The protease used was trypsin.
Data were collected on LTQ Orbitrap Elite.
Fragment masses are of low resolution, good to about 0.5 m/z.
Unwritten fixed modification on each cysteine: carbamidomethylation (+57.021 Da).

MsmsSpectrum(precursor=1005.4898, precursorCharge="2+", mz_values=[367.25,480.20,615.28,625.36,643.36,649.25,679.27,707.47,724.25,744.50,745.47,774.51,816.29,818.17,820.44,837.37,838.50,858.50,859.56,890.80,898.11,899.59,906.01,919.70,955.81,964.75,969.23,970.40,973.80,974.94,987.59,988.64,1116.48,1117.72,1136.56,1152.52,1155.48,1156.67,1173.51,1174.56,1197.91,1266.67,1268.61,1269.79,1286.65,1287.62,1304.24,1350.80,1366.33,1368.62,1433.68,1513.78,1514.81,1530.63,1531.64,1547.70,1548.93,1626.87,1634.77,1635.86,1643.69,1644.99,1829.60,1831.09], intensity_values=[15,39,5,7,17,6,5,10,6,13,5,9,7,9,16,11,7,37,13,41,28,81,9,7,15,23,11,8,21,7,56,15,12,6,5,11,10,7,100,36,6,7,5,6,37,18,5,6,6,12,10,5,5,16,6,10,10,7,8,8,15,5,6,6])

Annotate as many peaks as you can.
y2 at 367.25, y3 at 480.20, y4 at 643.36, y5 at 744.50, y6 at 858.50, y7 at 987.59, y8 at 1116.48, y9 at 1173.51, y10 at 1286.65, y11 at 1433.68, y12 at 1547.70, y12²⁺ at 774.51, y13 at 1634.77, y13²⁺ at 818.17, y14²⁺ at 899.59, y15²⁺ at 955.81, b6 at 724.25, b7 at 837.37, b10 at 1152.52, b11 at 1266.67, b13 at 1530.63, b14 at 1643.69, y4-H2O at 625.36, y9-H2O at 1155.48, y10-H2O at 1268.61, b7-NH3 at 820.44, y5+i at 745.47, b7+i at 838.50, y6+i at 859.56, y7+i at 988.64, y9-H2O+i at 1156.67, y9+i at 1174.56, y10+i at 1287.62, b13+i at 1531.64, y13+i at 1635.86

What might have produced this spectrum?
VLYSNM[Oxidation]LGEENTYLWR[Label:13C(6)]
ID confidence: 0.99
Competing matches: none found

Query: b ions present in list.
b6, b7, b10, b11, b13 and b14.